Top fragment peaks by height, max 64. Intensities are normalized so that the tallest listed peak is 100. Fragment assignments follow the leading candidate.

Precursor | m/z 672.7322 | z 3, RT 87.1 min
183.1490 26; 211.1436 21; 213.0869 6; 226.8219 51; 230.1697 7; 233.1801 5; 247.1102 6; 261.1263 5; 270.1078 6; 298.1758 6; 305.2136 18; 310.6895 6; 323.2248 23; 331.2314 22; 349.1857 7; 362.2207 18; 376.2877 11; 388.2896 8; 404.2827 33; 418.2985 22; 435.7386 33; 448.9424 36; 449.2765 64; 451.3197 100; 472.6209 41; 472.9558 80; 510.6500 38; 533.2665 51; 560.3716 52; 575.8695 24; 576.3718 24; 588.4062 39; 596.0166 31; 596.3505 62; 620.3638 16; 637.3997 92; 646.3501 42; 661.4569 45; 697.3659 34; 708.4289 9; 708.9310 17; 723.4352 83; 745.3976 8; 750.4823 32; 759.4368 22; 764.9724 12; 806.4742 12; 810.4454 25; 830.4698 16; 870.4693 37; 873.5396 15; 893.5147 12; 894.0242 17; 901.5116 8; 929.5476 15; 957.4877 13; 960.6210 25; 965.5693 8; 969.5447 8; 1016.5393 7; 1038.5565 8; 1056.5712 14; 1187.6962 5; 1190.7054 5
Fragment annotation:
451.3197  y1 +K[+304.2071]
637.3997  y2 +W
750.4823  y3 +L
960.6210  y5 +PL
404.2827  b1 +[+304.2071]-V
560.3716  b3 +VG
723.4352  b4 +Y
870.4693  b5 +M[+15.9949]
969.5447  b6 +V
1056.5712  b7 +S
310.6895  y2-NH3^2+
806.4742  b5-CH4SO
1038.5565  b7-H2O
376.2877  a1
298.1758  int SPL
305.2136  whole tag
Peptide: [+304.2071]-VVGYM[+15.9949]VSPLLWK[+304.2071] 99%
Modifications: a TMTpro tag on the N-terminus, oxidation on M5 and a TMTpro tag on K12
Formula: C84[13C]14H156N16[15N]4O22S
Precursor error: -1.3 ppm
Share of listed intensity explained: 33%
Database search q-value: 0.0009
Precursor neutral mass: 2015.175 Da
Stretches of unproven order: V2-G3, P8-L9

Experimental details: Proteins were proteolysed with trypsin. MS used: Orbitrap Fusion Lumos.